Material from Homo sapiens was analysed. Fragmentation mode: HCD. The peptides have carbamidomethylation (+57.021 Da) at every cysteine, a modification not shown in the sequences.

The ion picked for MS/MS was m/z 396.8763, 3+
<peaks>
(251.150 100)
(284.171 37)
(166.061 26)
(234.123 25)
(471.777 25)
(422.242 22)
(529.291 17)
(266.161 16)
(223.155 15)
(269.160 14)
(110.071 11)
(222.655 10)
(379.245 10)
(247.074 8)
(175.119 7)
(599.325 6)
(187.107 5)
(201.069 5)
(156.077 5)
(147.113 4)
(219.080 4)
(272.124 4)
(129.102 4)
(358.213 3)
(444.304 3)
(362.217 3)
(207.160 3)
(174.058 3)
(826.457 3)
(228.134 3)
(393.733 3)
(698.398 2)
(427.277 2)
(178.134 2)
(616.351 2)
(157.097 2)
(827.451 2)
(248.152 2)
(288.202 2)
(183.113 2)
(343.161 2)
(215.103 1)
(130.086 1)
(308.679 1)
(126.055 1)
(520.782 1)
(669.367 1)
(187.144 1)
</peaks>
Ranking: {"MDVGAVGDLRR": 0.99}
Modified residues: none | Formula: C48H85N17O16S | Calculated monoisotopic mass: 1187.6081 Da | Mass error: -0.9 ppm | Taxon: Homo sapiens | Precursor neutral mass: 1187.607 Da | Order taken from the database: G7-D8, L9-R10
Assignments:
y1	175.119
a2	219.080
y3²⁺	222.655
VGA internal	228.134
b2	247.074
DVG internal	272.124
y5²⁺	308.679
DVGA internal	343.161
y6²⁺	358.213
y7²⁺	393.733
y8²⁺	422.242
y3-NH3	427.277
y3	444.304
y9²⁺	471.777
y10-NH3²⁺	520.782
y10²⁺	529.291
y5-NH3	599.325
y5	616.351
y6-NH3	698.398
y8-NH3	826.457